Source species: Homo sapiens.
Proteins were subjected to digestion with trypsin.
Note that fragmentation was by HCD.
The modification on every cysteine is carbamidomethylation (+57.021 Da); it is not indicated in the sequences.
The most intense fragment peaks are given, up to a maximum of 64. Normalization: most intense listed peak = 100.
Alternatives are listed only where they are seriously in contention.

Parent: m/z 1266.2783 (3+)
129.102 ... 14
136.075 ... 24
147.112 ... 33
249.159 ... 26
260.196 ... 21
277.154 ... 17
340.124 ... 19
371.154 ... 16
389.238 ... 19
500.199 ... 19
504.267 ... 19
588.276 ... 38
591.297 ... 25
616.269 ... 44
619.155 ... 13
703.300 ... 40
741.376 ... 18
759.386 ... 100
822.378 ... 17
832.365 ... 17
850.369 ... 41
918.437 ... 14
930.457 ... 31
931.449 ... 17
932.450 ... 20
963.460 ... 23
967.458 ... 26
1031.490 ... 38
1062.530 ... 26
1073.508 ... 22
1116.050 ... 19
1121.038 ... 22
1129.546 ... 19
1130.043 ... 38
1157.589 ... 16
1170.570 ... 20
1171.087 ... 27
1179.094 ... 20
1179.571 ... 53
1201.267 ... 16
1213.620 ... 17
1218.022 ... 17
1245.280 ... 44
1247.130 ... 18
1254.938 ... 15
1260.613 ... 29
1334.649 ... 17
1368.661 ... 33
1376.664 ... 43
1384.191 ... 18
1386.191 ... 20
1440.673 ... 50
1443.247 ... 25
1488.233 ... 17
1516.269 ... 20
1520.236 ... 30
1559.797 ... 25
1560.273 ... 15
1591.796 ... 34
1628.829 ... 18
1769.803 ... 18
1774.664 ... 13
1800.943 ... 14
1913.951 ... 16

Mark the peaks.
759.386 -> y7 | 1440.673 -> y13 | 616.269 -> b5 | 1376.664 -> y13-CH4SO | 850.369 -> b7 | 703.300 -> b6 | 1130.043 -> b20²⁺+i | 1031.490 -> y10 | 588.276 -> a5 | 147.112 -> y1 | 930.457 -> y9 | 1260.613 -> b22²⁺ | 249.159 -> a2 | 967.458 -> b17²⁺ | 1062.530 -> b9 | 591.297 -> y5 | 136.075 -> immonium Y | 963.460 -> b8 | 1121.038 -> b20-NH3²⁺ | 260.196 -> y2 | 1170.570 -> b21-NH3²⁺ | 932.450 -> y17²⁺ | 1179.094 -> b21²⁺ | 389.238 -> y3 | 340.124 -> int(SDH) | 500.199 -> int(PASDE) | 1129.546 -> b20²⁺ | 504.267 -> y4 | 741.376 -> y7-H2O | 277.154 -> b2 | 832.365 -> b7-H2O | 822.378 -> a7 | 1334.649 -> b12 | 371.154 -> int(PASD) | 129.102 -> y1-H2O

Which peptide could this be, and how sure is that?
YLSDHSFLVSQGDREQAPNLVYM[Oxidation]VTGNPASDEIK - secure

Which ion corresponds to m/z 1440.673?
m/z 1440.673: y13, the last 13 residues (YMVTGNPASDEIK), charge 1+.

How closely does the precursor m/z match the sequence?
From the calculated m/z, 1266.2756, an error of +2.1 ppm follows.